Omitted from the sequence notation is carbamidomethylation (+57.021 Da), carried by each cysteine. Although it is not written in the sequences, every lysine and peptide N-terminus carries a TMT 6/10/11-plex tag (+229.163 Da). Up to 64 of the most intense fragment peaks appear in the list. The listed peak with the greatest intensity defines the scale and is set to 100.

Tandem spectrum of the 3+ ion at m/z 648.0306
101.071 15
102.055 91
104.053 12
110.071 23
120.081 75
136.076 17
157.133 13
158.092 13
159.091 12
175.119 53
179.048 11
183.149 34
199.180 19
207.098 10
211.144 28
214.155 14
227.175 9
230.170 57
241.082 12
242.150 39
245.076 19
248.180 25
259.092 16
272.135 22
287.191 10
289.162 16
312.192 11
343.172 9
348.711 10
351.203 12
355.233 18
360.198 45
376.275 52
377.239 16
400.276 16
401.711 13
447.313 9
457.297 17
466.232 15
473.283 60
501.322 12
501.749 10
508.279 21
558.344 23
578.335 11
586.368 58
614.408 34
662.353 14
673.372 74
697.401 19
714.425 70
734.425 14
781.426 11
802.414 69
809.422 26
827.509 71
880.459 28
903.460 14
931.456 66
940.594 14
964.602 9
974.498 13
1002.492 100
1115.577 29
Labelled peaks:
mz,ion
175.119,y1+
289.162,y2+
360.198,y3+
473.283,y4+
586.368,y5+
714.425,y6+
827.509,y7+
940.594,y8+
287.191,b1+
400.276,b2+
457.297,b3+
558.344,b4+
673.372,b5+
802.414,b6+
931.456,b7+
1002.492,b8+
1115.577,b9+
158.092,y1-NH3+
272.135,y2-NH3+
343.172,y3-NH3+
697.401,y6-NH3+
903.460,a7+
974.498,a8+
199.180,int II-CO
214.155,int IQ-CO
227.175,int II
241.082,int EE-H2O
242.150,int IQ
245.076,int DE
259.092,int EE
355.233,int IIQ
101.071,imm Q
102.055,imm E
230.170,whole tag
Best hit: GLGTDEEAIIQILANR
Match probability: 99%
Could also be: -
Mods: only the fixed ones
Molecular formula: C81[13C]4H145N22[15N]O28
Precursor mass error: -1.8 ppm
Explained intensity: 67%
Source protein: Annexin (anxa13l, A0A669CWV1)
Protein positions: 29-44
Species: Oreochromis niloticus
Order not shown by the fragments: none
Probable co-eluting peptide: TVAIPLASLLGVSDK/3 at m/z 648.07, with y1+ 376.275, b3+ 501.322, y3+ 578.335, b4+ 614.408, y5+ 734.425

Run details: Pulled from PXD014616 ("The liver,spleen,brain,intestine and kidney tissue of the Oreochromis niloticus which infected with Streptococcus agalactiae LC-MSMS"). The sample was sourced from Oreochromis niloticus niloticus. Sample conditions: fraction: 10. The peptides result from digestion with trypsin. Fragment spectra were generated by HCD and measured on Q Exactive.